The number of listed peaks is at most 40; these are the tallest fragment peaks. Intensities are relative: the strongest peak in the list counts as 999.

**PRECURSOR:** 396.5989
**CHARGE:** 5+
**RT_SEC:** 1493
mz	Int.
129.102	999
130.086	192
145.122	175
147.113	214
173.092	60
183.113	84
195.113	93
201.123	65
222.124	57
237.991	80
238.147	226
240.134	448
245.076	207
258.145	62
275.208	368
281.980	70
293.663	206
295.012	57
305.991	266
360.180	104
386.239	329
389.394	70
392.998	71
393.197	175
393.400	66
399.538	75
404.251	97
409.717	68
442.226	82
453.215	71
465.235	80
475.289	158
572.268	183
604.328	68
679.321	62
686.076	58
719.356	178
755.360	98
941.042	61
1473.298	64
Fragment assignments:
129.102  y1-H2O
240.134  b2-H2O
275.208  y2
386.239  b3
238.147  y4(2+)
147.113  y1
245.076  int DE
293.663  y5-H2O(2+)
130.086  y1-NH3
572.268  b9-H2O(2+)
719.356  y6
393.197  parent-NH3(5+)
475.289  y4
360.180  y6(2+)
755.360  b6-H2O
404.251  y3
442.226  b7-H2O(2+)
465.235  y8-H2O(2+)
392.998  parent-H2O(5+)
409.717  y7(2+)
604.328  y5
393.400  parent-NH3(5+) iso1
258.145  b2
679.321  b11-H2O(2+)
Top hit: EKKEEEKMEVDEAEKK (99%)
Precursor mass error: +0.8 ppm; Cleavages seen: 9 of 15; From protein: 26S proteasome non-ATPase regulatory subunit 1 (PSMD1, Q99460); Taxon: Homo sapiens; Measured neutral mass: 1977.958 Da

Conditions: This one is from Homo sapiens. The proteins had been digested by trypsin. Precursors were fragmented using HCD.